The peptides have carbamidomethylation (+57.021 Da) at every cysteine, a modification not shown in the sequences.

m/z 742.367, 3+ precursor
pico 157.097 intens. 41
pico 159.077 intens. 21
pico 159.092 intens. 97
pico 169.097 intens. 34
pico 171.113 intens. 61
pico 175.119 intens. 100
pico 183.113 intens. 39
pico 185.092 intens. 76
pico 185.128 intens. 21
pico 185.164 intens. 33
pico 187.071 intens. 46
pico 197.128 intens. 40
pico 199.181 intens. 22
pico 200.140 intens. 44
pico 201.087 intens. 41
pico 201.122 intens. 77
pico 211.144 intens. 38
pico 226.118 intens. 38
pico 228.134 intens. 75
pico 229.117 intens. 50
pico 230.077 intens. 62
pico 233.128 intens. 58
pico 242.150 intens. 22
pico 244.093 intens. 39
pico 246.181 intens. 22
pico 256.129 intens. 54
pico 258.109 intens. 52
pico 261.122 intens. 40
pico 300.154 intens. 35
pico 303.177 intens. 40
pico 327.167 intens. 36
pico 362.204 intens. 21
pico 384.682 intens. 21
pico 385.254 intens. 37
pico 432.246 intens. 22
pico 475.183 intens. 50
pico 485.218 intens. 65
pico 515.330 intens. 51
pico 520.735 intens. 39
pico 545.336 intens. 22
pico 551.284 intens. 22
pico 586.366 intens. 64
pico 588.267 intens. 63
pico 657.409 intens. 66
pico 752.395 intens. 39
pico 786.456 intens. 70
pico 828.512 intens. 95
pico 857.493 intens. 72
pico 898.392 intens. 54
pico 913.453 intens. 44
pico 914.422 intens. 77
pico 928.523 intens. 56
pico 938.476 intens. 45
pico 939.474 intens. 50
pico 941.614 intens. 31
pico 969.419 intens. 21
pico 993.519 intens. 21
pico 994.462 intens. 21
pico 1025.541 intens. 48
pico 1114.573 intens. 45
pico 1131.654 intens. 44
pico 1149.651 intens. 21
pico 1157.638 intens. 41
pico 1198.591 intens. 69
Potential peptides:
- IPDFDPTQLPYWNLYSQK, probable
Share of listed intensity explained: 17%
Bonds covered: 7 of 17
Protein: ABC transporter domain-containing protein (PANT1444_LOCUS16760, A0A7S0HU08)
Residues: 45-62
Taxon: Phaeocystis antarctica
Neutral mass: 2224.079 Da
Peak labels: 362.20 (y3); 752.40 (y6); 938.48 (y7); 1198.59 (y9); 211.14 (b2); 588.27 (b5); 914.42 (b8); 159.09 (immonium W); 939.47 (y7 13C)

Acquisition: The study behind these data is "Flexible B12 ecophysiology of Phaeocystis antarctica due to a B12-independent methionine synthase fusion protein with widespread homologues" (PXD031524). The biological source of the sample is Phaeocystis antarctica. Tryptic digests of culture proteins; trap and C18 reverse-phase nano-LC (140 min gradient) on a Q Exactive Orbitrap, data-dependent top-10 MS2, label-free. Protease used: trypsin. MS instrument: Q Exactive.